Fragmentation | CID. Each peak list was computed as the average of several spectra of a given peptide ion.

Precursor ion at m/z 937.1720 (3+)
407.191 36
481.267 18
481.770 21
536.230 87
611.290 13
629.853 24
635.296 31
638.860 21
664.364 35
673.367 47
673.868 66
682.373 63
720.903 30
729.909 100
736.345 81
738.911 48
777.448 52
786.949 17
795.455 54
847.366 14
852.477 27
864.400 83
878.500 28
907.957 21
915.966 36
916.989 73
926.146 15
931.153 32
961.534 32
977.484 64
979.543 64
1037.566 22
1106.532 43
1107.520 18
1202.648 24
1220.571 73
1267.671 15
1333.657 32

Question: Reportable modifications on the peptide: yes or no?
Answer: No, none.

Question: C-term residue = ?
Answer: K, that is, lysine.

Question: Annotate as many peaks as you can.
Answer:
407.191: y3
536.230: y4
635.296: y5
736.345: y6
864.400: y7
977.484: y8
1106.532: y9
1220.571: y10
1333.657: y11
915.966: y16^2
664.364: b6
777.448: b7
878.500: b8
979.543: b9
638.860: b12^2
682.373: b13^2
738.911: b14^2
795.455: b15^2
852.477: b16^2
916.989: b17^2
1037.566: b19^2
847.366: y7-NH3
961.534: b9-H2O
481.267: b9-H2O^2
629.853: b12-H2O^2
673.367: b13-H2O^2
673.868: b13-NH3^2
729.909: b14-H2O^2
786.949: b15-NH3^2
931.153: parent-H2O^3
481.770: b9-H2O^2 13C
1107.520: y9 13C

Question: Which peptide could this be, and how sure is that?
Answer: VHVLNTITTPSLSLLNELQTVEEMK (prob. 0.99)

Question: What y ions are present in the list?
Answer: y3, y4, y5, y6, y7, y8, y9, y10, y11 and y16.

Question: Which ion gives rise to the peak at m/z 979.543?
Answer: m/z: 979.543 | Ion: b9 | Description: the first 9 residues (VHVLNTITT), charge 1+